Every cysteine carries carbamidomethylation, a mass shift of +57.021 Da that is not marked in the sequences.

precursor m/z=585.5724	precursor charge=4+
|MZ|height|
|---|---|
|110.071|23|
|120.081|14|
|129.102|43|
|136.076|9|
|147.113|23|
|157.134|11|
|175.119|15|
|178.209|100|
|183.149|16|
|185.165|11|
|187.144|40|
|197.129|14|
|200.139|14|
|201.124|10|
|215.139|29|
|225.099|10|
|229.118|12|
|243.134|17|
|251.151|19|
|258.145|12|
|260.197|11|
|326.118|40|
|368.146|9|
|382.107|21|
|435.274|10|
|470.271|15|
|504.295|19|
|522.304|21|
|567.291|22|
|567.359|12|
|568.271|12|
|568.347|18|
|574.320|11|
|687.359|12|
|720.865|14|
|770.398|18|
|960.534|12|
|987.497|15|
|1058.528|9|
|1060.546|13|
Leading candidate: no reliable match
Observed mass: 2338.260 Da

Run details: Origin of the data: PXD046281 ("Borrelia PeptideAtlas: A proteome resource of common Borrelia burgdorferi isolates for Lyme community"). Origin (species): Borreliella burgdorferi. Recorded for this sample: run type: fraction series; strain: B31-5A4; extract: total proteome, high pH reversed-phase fractionation; fraction: fraction 13.